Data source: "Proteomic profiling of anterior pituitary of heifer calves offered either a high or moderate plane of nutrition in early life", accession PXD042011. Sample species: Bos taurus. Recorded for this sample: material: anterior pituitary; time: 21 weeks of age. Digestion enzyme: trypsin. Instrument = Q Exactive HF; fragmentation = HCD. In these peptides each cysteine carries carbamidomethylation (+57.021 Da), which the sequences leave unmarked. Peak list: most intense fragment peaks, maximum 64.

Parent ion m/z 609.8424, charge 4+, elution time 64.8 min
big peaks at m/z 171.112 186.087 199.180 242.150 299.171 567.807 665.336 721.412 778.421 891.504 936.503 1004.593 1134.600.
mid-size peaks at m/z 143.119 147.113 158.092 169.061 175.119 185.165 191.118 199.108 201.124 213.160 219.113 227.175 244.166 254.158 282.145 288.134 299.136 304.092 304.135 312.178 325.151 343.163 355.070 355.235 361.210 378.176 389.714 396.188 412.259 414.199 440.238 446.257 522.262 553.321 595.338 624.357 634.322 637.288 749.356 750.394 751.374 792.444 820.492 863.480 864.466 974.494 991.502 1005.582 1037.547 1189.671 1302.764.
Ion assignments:
y1 +R 175.119
y2 +H 312.178
y3 +Q 440.238
y4 +L 553.321
y5 +A 624.357
y6 +P 721.412
y6²⁺ 361.210
y7 +A 792.444
y9 +GS 936.503
y10 +T 1037.547
y11 +P 1134.600
y11²⁺ 567.807
b2 +RP 254.158
b7 665.336
b8 +L 778.421
b8²⁺ 389.714
b9 +L 891.504
b9²⁺ 446.257
b10 +L 1004.593
b12 +QG 1189.671
b12²⁺ 595.338
b13 +I 1302.764
y1-NH3 158.092
int(GI-CO) 143.119
int(GI) 171.112
int(QG) 186.087
int(PT) 199.108
int(LL-CO) 199.180
int(LL) 227.175
int(LQ) 242.150
int(LQG) 299.171
int(PTGS) 343.163
int(LLQ) 355.235
int(PTGSA) 414.199
Peptide matches:
1. RPGPAGELLLQGIPTGSAPALQHR, 99%
Modified residues: none | Formula: C107H178N34O31 | Calculated monoisotopic mass: 2435.3397 Da | Precursor mass error: +0.3 ppm | Explained intensity: 72% | Cleavages seen: 16 of 23 | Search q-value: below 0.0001 | From protein: Receptor-type tyrosine-protein phosphatase-like N (PTPRN, P56722) | Protein positions: 133-156 | Order taken from the database: R1-P2, G3-E7, Q11-G12, G16-S17